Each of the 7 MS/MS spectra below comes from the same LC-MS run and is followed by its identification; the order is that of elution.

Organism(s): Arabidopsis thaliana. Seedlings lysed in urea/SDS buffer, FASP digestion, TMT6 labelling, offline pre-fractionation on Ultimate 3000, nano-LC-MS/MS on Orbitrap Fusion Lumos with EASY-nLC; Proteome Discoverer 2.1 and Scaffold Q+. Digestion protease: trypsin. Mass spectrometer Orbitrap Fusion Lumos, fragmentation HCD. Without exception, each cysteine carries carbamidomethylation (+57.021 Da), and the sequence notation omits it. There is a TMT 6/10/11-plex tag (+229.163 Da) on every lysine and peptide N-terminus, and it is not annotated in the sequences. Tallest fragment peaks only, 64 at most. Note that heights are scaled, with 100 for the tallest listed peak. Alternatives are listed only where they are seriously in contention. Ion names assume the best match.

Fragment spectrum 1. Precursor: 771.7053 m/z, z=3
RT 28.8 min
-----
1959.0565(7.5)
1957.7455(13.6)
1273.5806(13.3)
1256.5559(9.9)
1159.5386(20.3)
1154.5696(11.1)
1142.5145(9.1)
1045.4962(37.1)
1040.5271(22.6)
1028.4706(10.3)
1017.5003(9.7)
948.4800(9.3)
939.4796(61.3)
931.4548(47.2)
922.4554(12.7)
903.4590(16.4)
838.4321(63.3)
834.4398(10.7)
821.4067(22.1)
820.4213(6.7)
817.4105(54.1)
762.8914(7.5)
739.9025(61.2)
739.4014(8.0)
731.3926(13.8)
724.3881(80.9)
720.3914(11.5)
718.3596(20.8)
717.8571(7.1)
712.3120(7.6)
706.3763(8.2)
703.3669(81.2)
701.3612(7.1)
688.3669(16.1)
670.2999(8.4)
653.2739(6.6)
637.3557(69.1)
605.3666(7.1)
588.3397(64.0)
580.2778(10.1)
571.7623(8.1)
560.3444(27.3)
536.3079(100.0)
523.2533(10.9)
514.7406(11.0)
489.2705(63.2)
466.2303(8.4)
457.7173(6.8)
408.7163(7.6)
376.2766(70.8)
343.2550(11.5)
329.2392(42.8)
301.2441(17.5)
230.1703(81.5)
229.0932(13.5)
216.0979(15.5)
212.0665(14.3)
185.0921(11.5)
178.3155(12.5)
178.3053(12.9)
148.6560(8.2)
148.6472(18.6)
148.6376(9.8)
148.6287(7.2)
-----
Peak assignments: y1 +K at 376.2766, y2 +C at 536.3079, y3 +T at 637.3557, y4 +S at 724.3881, y5 +N at 838.4321, y6 +T at 939.4796, y7 +T at 1040.5271, y8 +N at 1154.5696, b1 +V at 329.2392, b2 +C at 489.2705, b3 +V at 588.3397, b4 +D at 703.3669, b5 +N at 817.4105, b6 +N at 931.4548, b7 +N at 1045.4962, b8 +N at 1159.5386, b9 +N at 1273.5806, y4-H2O at 706.3763, y5-H2O at 820.4213, y5-NH3 at 821.4067, y6-NH3 at 922.4554, b7-NH3 at 1028.4706, b8-NH3 at 1142.5145, b9-NH3 at 1256.5559, a1 at 301.2441, a3 at 560.3444, a6 at 903.4590, a7 at 1017.5003, internal NT at 216.0979, internal NN at 229.0932, cleaved tag at 230.1703
Putative peptide: VCVDNNNNNTTNSTCK
Confidence in the match: high
Not ruled out: none
Mass error: +2.2 ppm

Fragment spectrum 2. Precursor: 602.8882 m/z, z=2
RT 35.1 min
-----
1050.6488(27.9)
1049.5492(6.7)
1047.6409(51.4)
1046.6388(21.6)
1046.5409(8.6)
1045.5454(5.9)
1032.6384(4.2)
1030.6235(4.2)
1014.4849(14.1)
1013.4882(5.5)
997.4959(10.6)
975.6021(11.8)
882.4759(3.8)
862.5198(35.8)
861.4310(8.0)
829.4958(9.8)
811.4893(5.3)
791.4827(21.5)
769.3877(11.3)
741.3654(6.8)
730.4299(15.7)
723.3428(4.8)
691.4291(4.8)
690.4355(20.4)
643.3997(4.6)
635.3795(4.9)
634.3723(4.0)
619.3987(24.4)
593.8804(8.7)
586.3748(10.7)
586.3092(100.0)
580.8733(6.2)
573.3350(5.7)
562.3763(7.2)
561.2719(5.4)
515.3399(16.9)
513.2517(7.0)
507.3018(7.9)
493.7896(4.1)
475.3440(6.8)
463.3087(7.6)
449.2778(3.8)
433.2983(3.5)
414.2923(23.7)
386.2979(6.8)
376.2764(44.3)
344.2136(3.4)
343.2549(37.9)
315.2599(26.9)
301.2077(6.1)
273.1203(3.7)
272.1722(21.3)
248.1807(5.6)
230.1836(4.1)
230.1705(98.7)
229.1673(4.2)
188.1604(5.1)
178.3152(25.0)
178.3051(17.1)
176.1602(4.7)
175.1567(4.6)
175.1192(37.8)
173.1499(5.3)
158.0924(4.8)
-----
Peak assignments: y1 +K at 376.2764, y2 +V at 475.3440, y3 +S at 562.3763, y4 +G at 619.3987, y5 +A at 690.4355, y6 +T at 791.4827, y7 +A at 862.5198, b1 +L at 343.2549, b2 +A at 414.2923, b3 +T at 515.3399, b4 +A at 586.3748, b5 +G at 643.3997, b6 +S at 730.4299, b7 +V at 829.4958, b7-H2O at 811.4893, a1 at 315.2599, a2 at 386.2979, parent-H2O++ at 593.8804, cleaved tag at 230.1705
Putative peptide: LATAGSVK
Confidence in the match: high
Not ruled out: none
Mass error: +2.1 ppm

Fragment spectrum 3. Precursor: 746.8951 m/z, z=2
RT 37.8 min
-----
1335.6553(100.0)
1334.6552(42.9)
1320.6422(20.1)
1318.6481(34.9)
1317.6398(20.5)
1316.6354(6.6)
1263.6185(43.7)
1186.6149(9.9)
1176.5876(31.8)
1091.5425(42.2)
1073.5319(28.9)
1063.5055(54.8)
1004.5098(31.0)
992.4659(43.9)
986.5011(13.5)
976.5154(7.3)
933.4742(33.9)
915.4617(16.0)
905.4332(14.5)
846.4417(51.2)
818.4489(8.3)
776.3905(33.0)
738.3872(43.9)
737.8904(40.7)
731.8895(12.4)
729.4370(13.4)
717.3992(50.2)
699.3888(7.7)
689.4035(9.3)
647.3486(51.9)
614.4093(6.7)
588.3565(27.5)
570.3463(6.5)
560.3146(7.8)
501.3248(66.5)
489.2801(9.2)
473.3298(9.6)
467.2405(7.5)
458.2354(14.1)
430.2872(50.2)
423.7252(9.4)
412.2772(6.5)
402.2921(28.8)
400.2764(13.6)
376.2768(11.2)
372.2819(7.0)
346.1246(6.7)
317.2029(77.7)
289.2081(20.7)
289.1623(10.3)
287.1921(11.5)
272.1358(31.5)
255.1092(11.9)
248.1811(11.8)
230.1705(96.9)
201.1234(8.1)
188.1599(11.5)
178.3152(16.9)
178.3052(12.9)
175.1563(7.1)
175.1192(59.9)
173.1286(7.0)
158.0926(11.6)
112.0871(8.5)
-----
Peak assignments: y1 +R at 175.1192, y2 +N at 289.1623, y4 +SL at 489.2801, y5 +A at 560.3146, y6 +S at 647.3486, y7 +E at 776.3905, y8 +E at 905.4332, y9 +S at 992.4659, y10 +A at 1063.5055, y11 +L at 1176.5876, b1 +S at 317.2029, b2 +L at 430.2872, b3 +A at 501.3248, b4 +S at 588.3565, b5 +E at 717.3992, b6 +E at 846.4417, b7 +S at 933.4742, b8 +A at 1004.5098, b9 +S at 1091.5425, y1-NH3 at 158.0926, y2-NH3 at 272.1358, b2-H2O at 412.2772, b4-H2O at 570.3463, b5-H2O at 699.3888, b7-H2O at 915.4617, b8-H2O at 986.5011, b9-H2O at 1073.5319, b10-H2O at 1186.6149, a1 at 289.2081, a2 at 402.2921, a3 at 473.3298, a5 at 689.4035, a6 at 818.4489, a8 at 976.5154, parent-H2O++ at 737.8904, parent-NH3++ at 738.3872, internal SL-CO at 173.1286, internal SL at 201.1234, internal SEE at 346.1246, immonium R-NH3 at 112.0871, cleaved tag at 230.1705
Putative peptide: SLASEESASLNR
Confidence in the match: high
Not ruled out: none
Mass error: +1.6 ppm

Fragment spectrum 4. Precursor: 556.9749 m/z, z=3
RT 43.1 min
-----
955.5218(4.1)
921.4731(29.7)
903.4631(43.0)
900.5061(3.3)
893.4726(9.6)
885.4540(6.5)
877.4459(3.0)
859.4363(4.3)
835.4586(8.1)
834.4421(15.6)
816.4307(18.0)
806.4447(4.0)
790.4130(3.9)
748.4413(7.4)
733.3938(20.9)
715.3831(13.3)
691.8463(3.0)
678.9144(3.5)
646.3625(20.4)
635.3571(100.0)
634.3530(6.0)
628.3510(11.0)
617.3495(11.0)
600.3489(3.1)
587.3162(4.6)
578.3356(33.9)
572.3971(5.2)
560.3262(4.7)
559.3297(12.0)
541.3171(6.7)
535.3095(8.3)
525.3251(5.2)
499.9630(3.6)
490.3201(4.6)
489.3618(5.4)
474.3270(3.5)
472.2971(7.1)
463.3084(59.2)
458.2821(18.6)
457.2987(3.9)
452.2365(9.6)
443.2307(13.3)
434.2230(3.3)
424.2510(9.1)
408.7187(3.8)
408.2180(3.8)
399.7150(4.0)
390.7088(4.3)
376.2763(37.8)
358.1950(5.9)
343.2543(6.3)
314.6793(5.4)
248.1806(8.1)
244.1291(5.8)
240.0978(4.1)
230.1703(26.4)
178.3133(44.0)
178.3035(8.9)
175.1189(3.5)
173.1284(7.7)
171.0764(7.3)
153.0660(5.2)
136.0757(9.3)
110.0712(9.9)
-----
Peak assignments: y1 +K at 376.2763, y2 +S at 463.3084, y3 +D at 578.3356, y4 +G at 635.3571, y5 +I at 748.4413, b1 +L at 343.2543, b2 +E at 472.2971, b3 +S at 559.3297, b4 +S at 646.3625, b5 +S at 733.3938, b6 +T at 834.4421, b7 +S at 921.4731, y3-H2O at 560.3262, y4-H2O at 617.3495, b3-H2O at 541.3171, b4-H2O at 628.3510, b5-H2O at 715.3831, b6-H2O at 816.4307, b7-H2O at 903.4631, a6 at 806.4447, cleaved tag at 230.1703
Putative peptide: LESSSTSIGDSK
Confidence in the match: high
Not ruled out: none
Mass error: +2.7 ppm

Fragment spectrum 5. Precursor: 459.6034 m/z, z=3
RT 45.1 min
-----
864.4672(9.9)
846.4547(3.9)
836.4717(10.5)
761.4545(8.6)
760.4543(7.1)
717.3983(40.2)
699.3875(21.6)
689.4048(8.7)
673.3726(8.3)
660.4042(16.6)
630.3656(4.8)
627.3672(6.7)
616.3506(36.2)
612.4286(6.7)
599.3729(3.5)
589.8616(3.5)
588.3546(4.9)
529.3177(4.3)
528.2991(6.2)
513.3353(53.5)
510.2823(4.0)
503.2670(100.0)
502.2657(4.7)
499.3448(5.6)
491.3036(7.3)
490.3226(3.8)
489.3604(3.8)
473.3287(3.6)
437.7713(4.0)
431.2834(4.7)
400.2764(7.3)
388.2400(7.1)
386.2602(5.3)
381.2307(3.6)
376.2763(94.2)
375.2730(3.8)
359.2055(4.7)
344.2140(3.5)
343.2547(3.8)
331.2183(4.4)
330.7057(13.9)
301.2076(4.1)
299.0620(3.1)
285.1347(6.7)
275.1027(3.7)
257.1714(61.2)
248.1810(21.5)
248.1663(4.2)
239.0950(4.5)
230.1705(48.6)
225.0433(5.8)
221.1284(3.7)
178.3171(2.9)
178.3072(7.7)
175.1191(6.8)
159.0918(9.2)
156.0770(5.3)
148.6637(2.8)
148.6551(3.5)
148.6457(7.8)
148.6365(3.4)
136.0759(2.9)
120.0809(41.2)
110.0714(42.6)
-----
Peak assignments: y1 +K at 376.2763, y2 +H at 513.3353, y2++ at 257.1714, y3 +F at 660.4042, y3++ at 330.7057, y4 +T at 761.4545, y4++ at 381.2307, y5++ +I at 437.7713, b1 +T at 331.2183, b2 +G at 388.2400, b3 +D at 503.2670, b4 +I at 616.3506, b5 +T at 717.3983, b6 +F at 864.4672, b5-H2O at 699.3875, b6-H2O at 846.4547, a4 at 588.3546, a5 at 689.4048, a6 at 836.4717, internal FH at 285.1347, immonium H at 110.0714, immonium F at 120.0809, cleaved tag at 230.1705
Putative peptide: TGDITFHK
Confidence in the match: high
Not ruled out: none
Mass error: +1.3 ppm

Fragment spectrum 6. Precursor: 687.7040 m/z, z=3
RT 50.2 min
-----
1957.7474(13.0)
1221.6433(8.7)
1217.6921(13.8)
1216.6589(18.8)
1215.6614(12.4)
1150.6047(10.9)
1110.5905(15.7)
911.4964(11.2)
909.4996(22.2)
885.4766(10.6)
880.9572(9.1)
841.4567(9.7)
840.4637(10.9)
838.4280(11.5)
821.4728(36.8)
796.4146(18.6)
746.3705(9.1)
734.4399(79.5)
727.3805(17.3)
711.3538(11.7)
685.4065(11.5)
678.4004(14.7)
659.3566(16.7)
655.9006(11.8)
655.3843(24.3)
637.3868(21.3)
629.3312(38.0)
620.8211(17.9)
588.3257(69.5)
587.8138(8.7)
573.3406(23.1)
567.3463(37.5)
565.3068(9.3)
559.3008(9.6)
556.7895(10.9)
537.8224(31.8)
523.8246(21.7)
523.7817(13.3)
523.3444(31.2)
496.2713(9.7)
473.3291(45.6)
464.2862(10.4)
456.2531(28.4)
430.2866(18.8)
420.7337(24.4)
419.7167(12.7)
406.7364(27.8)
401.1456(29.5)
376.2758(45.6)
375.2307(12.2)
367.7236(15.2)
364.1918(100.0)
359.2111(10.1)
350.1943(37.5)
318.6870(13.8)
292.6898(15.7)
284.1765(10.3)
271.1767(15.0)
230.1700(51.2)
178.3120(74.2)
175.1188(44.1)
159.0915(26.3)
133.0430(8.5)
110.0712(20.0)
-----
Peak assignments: y1 +R at 175.1188, y9 at 885.4766, y11 +PQ at 1110.5905, b1 +E at 359.2111, b2 +H at 496.2713, b5 +VEN at 838.4280, b5++ at 419.7167, y2-NH3 at 271.1767, a3 at 567.3463, immonium H at 110.0712, cleaved tag at 230.1700
Putative peptide: EHVENLPQASPEVGGLR
Confidence in the match: fairly high
Not ruled out: none
Mass error: +2.3 ppm

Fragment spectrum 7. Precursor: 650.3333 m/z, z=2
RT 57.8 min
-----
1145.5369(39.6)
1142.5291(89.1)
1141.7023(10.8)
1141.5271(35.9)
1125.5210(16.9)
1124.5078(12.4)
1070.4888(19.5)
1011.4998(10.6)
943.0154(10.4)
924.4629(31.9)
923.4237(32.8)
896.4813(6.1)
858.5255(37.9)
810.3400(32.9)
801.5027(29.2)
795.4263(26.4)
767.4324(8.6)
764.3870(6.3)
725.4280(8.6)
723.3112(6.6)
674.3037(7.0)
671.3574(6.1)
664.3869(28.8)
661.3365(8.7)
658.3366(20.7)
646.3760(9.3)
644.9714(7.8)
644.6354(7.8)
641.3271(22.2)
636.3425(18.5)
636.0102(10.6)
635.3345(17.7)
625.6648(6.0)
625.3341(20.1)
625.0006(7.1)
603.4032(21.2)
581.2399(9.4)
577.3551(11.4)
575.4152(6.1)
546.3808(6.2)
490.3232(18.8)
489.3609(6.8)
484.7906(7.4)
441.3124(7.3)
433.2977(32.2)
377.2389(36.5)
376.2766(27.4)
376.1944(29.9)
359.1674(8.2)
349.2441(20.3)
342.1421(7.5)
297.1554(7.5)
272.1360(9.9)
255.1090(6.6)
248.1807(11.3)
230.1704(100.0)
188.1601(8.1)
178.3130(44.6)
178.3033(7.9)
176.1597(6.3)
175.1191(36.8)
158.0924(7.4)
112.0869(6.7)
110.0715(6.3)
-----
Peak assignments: y1 +R at 175.1191, y3 +SN at 376.1944, y6 +SME at 723.3112, y7 +S at 810.3400, y8 +L at 923.4237, b1 +F at 377.2389, b2 +L at 490.3232, b3 +S at 577.3551, b4 +S at 664.3869, b5 +M at 795.4263, b6 +E at 924.4629, b7 +S at 1011.4998, y1-NH3 at 158.0924, y2-NH3 at 272.1360, y3-NH3 at 359.1674, b4-H2O at 646.3760, a1 at 349.2441, a5 at 767.4324, a6 at 896.4813, parent-H2O++ at 641.3271, immonium R-NH3 at 112.0869, cleaved tag at 230.1704
Putative peptide: FLSSMESNR
Confidence in the match: high
Not ruled out: none
Mass error: +2.2 ppm